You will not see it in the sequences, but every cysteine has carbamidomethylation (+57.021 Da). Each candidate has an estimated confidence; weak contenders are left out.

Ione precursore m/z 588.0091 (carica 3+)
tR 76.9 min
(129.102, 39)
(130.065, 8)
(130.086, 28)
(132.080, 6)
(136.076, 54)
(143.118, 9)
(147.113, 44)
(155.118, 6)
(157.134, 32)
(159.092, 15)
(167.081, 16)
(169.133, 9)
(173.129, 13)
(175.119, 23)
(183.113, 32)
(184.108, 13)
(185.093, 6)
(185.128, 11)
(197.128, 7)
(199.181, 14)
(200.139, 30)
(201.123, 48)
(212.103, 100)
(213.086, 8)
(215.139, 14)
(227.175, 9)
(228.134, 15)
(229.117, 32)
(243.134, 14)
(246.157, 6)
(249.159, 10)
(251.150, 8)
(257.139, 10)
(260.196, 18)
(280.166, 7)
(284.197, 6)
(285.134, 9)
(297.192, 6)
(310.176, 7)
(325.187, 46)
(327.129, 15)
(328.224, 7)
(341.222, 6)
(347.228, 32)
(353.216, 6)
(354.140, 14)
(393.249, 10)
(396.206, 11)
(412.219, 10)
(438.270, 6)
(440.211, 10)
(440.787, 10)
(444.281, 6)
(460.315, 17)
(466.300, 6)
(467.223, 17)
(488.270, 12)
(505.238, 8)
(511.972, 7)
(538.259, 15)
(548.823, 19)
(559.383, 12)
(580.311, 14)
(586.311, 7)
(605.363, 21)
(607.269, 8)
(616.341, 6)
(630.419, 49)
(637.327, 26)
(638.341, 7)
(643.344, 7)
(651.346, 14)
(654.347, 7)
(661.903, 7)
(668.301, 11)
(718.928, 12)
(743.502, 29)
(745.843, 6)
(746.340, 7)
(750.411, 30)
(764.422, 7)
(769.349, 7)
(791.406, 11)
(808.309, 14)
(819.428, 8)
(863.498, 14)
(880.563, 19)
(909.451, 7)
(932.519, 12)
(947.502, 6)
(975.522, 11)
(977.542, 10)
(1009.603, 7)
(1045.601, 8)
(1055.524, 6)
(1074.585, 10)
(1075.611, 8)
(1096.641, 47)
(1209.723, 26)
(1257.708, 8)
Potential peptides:
1. IDPNIISEHLAVISIK, probability 99%
Chemical formula: C80H136N20O24; Monoisotopic mass: 1761.0036 Da; Bond coverage: 14 of 15; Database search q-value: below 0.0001; Precursor neutral mass: 1761.005 Da; Order not shown by the fragments: I1-D2
Assigned peaks: y1 (147.113), y2 (260.196), y3 (347.228), y4 (460.315), y5 (559.383), y6 (630.419), y7 (743.502), y8 (880.563), y8++ (440.787), y9 (1009.603), y10 (1096.641), y10++ (548.823), y11 (1209.723), y11++ (605.363), y12++ (661.903), y13++ (718.928), y14+++ (511.972), b2 (229.117), b4 (440.211), y1-H2O (129.102), y1-NH3 (130.086), b12-NH3++ (643.344), a2 (201.123), a4 (412.219), int(LAV) (284.197), int(PNI) (325.187), int(DPN) (327.129), int(SEH) (354.140), int(PNII) (438.270), int(ISEH) (467.223), int(PNIISE) (654.347)

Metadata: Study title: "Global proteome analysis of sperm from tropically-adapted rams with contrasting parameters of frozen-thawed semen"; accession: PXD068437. Organism: Ovis aries. Sample conditions: strain: hair sheep. Protease for the digest: trypsin. Spectrometer: Q Exactive Plus.